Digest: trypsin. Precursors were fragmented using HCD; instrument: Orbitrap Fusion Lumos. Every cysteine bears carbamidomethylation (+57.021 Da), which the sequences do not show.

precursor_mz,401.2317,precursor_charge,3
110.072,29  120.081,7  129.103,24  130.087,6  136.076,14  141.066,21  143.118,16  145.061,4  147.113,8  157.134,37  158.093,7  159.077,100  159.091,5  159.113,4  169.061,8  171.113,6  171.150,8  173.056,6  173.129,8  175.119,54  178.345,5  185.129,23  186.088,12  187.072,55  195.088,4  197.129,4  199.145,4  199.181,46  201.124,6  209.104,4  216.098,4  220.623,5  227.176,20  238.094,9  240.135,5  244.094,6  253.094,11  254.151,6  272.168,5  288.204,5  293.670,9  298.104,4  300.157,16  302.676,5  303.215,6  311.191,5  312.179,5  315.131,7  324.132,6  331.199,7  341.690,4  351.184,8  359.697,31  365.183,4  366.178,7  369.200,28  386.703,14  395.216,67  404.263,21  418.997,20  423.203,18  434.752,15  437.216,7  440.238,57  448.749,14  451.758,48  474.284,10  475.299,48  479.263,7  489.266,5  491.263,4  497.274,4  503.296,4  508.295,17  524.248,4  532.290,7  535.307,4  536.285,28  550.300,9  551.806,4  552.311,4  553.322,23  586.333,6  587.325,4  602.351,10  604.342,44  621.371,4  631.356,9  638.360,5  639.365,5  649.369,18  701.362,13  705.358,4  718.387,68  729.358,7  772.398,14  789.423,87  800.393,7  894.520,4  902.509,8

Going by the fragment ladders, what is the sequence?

Precursor: m/z 401.2317; charge: 3+; neutral mass: 1200.673 Da.

From the C-terminus, the y series, with water plus one proton (19.018) as its origin:
y1 175.119: +156.101 = R
y2 312.179: +137.060 = H
y3 369.200: +57.021 = G
y4 440.238: +71.038 = A
y5 553.322: +113.084 = L/I
y(n) 894.520: +341.198 = residues not identified by this step
Going from the last y ion to the whole peptide (MH+): 307.16 = residues not identified by this step

Reading the b ions from the N-terminus, with a proton (1.007) as the start:
b2 171.113: +170.106 = a gap that fits A + V, or G + L/I (order open)
b4 423.203: +252.090 = a gap that fits D + H (order open)
b5 536.285: +113.082 = L/I
b6 649.369: +113.084 = L/I

Between the cleavages of b 171.113 and y 894.520, by the precursor mass: 137.05 = H
Between the cleavages of b 423.203 and y 894.520, by the precursor mass: 115.04 = D

These singly charged ions give only part of the sequence: [170.106 Da]HDLLLAGHR. I and L are not distinguished.

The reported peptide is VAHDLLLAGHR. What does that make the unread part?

VA accounts for the 170.106 gap (calc. 170.106).
The peptide's calculated mass is 1200.673 Da.

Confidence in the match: 99%
Fragment annotation: 110.072 = imm(H); 143.118 = a2; 158.093 = y1-17; 171.113 = b2; 175.119 = y1; 220.623 = y4(2+); 312.179 = y2; 324.132 = int AHD; 366.178 = int HDL; 369.200 = y3; 423.203 = b4; 437.216 = int AHDL; 440.238 = y4; 479.263 = int HDLL; 536.285 = b5; 551.806 = y10(2+); 552.311 = y10(2+) M+1; 553.322 = y5; 621.371 = a6; 631.356 = b6-18; 649.369 = b6; 894.520 = y8